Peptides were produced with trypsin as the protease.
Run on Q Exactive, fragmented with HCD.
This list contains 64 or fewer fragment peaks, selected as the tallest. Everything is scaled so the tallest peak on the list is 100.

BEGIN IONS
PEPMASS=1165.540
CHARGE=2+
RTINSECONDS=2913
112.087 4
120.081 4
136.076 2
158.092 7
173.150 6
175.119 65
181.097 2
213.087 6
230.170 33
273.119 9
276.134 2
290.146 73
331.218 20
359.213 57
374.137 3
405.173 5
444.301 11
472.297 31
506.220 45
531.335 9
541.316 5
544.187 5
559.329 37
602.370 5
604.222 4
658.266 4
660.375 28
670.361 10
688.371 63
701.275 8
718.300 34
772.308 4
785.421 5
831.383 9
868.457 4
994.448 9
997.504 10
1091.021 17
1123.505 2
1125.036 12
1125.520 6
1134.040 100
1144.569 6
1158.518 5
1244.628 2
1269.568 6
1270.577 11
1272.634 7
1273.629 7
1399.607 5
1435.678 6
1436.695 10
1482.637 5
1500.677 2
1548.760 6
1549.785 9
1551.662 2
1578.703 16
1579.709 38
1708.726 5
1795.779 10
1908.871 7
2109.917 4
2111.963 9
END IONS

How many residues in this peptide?
The peptide is 17 residues long.

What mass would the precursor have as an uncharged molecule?
From (m/z − 1.00728) × 2 we get 2329.065 Da.

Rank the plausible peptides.
1. (+229.16)-ELSEPM(+15.99)EFQYLPDTDDR - 0.99

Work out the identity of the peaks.
imm R-NH3 (112.087), imm F (120.081), imm Y (136.076), y(1)-NH3 (158.092), y(1) (175.119), int(PD) (213.087), cleaved tag (230.170), y(2)-NH3 (273.119), int(FQ) (276.134), y(2) (290.146), a(1) (331.218), b(1) (359.213), int(EPM(+15.99)) (374.137), y(3) (405.173), a(2) (444.301), b(2) (472.297), y(4) (506.220), a(3) (531.335), b(3)-H2O (541.316), int(PDTDD) (544.187), b(3) (559.329), y(5)-NH3 (604.222), a(4) (660.375), b(4)-H2O (670.361), b(4) (688.371), y(6)-NH3 (701.275), y(6) (718.300), b(5) (785.421), y(7) (831.383), b(6)-CH4SO (868.457), y(8) (994.448), b(7)-CH4SO (997.504), b(8)-CH4SO (1144.569), y(10) (1269.568), b(9)-CH4SO (1272.634), b(9)-CH4SO M+1 (1273.629), y(13)-CH4SO (1578.703), b(14)-NH3 (1908.871)